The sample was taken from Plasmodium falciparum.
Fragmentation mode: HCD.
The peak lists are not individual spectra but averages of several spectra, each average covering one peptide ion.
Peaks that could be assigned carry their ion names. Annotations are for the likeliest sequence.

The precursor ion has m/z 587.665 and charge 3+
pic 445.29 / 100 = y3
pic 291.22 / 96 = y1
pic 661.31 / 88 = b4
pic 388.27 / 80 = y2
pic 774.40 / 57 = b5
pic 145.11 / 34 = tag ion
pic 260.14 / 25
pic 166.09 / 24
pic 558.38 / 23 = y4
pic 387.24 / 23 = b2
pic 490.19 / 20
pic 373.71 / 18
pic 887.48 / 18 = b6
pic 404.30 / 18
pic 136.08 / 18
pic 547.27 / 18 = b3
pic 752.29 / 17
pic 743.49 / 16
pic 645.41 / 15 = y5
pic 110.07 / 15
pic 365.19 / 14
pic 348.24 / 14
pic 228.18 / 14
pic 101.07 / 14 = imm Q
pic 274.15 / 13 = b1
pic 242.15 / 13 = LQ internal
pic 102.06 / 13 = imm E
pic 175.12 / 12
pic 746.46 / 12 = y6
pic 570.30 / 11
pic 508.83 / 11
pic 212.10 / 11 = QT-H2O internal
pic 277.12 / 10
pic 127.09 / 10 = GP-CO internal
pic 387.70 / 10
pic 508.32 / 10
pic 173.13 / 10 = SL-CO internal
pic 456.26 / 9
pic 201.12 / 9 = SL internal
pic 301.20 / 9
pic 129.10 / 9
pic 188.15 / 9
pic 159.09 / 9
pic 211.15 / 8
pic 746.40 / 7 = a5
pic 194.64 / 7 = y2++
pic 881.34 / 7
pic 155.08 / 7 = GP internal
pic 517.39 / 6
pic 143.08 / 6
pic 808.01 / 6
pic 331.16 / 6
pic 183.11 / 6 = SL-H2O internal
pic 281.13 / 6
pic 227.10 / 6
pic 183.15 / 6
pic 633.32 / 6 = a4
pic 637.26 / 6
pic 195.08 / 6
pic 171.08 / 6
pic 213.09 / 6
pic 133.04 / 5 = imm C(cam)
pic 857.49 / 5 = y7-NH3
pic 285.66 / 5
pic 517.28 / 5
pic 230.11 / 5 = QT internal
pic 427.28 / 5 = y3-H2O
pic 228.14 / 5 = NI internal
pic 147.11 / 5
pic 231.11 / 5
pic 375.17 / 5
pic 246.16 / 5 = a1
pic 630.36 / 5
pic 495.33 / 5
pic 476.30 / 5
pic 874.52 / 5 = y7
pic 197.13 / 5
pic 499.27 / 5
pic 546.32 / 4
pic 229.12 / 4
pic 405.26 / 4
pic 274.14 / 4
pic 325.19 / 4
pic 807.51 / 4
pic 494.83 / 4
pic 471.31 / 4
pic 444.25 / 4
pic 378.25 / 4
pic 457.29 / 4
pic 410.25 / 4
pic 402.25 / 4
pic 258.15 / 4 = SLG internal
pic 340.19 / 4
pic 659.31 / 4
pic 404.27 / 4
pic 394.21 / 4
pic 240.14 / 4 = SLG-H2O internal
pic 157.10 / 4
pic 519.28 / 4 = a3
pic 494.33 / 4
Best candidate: [+144.1021]-EIC[+57.0215]NILQTSLGPK[+144.1021], 0.99
Modified residues: an iTRAQ 4-plex tag on the N-terminus, carbamidomethylation on C3 and an iTRAQ 4-plex tag on K13
Molecular formula: C71[13C]6H133N19[15N]2O23S
Cleavages seen: 12 of 12